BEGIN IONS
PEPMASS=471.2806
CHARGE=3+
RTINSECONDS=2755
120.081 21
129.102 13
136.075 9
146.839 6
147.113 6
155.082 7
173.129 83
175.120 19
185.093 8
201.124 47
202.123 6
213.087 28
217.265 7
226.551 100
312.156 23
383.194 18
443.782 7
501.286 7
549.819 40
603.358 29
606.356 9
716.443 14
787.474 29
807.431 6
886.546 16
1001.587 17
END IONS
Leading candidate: TVIPDVAINSVRK [99%]
PTMs: none
Calculated mass: 1410.8195 Da
Mass error: +0.4 ppm
Share of listed intensity explained: 69%
Cleavages seen: 8 of 12
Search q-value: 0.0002
Source protein: Isocitrate dehydrogenase [NAD] subunit 2, mitochondrial (FOMPIDRAFT_1022325, S8EFI1)
Location: 88-100
Stretches of unproven order: T1-V2, N9-R12
Assigned peaks:
y1 +K 147.113
y5 603.358
y6 +I 716.443
y7 +A 787.474
y8 +V 886.546
y8++ 443.782
y9 +D 1001.587
y9++ 501.286
y10++ +P 549.819
y11++ +I 606.356
b2 +TV 201.124
y1-H2O 129.102
a2 173.129
internal PD-CO 185.093
internal PD 213.087
internal PDV 312.156
internal PDVA 383.194

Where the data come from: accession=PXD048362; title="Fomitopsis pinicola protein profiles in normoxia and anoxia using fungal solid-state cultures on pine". Derived from Fomitopsis pinicola. The proteins had been digested by trypsin. The mass spectrometer used for acquisition was Orbitrap Exploris 480.